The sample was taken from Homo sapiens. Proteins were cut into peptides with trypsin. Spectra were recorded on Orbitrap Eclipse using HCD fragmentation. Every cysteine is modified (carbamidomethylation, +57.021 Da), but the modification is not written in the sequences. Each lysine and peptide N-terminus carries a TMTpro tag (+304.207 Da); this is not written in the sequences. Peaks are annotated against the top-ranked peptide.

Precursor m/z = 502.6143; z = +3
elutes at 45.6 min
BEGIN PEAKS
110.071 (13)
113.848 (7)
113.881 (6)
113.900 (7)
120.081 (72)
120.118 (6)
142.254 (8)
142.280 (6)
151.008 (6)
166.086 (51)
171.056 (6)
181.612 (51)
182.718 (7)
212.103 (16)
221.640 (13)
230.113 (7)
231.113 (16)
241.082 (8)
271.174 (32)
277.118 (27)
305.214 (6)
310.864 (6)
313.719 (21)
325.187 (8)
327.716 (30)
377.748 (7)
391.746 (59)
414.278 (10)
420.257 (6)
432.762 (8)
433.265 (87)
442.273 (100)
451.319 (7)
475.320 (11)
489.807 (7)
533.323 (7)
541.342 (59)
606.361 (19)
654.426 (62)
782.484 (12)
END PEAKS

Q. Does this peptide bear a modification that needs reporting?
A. No, there is none to report.

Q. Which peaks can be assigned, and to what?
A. 166.086 is y(1) +F, 442.273 is b(1) +H, 221.640 is b(1) 2+, 541.342 is b(2) +V, 271.174 is b(2) 2+, 654.426 is b(3) +I, 327.716 is b(3) 2+, 782.484 is b(4) +Q, 391.746 is b(4) 2+, 606.361 is b(8) 2+, 277.118 is y(2)-H2O, 433.265 is b(5)-H2O 2+, 489.807 is b(6)-H2O 2+, 533.323 is b(7)-H2O 2+, 414.278 is a(1), 212.103 is int. QT-H2O, 230.113 is int. QT, 110.071 is Imm-H, 120.081 is Imm-F, 305.214 is cleaved tag

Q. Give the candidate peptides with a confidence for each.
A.
  HVIQTLSQEF	0.98

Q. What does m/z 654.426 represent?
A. m/z 654.426 is b(3): the first 3 residues (HVI), charge 1+.

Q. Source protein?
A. Protein VAC14 homolog (VAC14, Q08AM6), residues 51 to 60.

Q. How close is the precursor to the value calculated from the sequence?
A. With a calculated m/z of 502.6143, the error comes to 0.0 ppm.